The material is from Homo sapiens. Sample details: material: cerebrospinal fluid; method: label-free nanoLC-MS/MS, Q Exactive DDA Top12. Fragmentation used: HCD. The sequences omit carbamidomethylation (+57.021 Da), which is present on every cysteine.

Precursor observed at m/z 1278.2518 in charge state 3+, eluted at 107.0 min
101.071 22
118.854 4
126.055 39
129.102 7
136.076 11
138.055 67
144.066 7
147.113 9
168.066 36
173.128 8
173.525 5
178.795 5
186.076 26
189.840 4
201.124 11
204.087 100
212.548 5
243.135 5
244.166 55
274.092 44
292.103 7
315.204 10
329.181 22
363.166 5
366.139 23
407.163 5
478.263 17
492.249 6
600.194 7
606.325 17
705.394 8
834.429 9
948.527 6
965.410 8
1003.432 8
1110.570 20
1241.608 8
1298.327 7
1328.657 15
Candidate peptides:
- SIQYTDAGEYICTASNTIGQDSQSMYLEVQYAPK selected as M+1 [0.90]
Chemical formula: C165H251N41O60S2 | Monoisotopic mass: 3830.7291 Da | Backbone bonds with an ion: 14 of 33 | Protein match: Neural cell adhesion molecule 1 (NCAM1, P13591) | Position in protein: 384-417 | Observed mass: 3831.734 Da (M+1 peak)
Annotated peaks:
y1+ 147.113
y2+ 244.166
y3+ 315.204
y4+ 478.263
y5+ 606.325
y6+ 705.394
y7+ 834.429
y9+ 1110.570
y10+ 1241.608
y11+ 1328.657
b2+ 201.124
b3+ 329.181
b4+ 492.249
b9+ 965.410
y1-H2O+ 129.102
a2+ 173.128
int QYA 363.166
imm(Q) 101.071
imm(Y) 136.076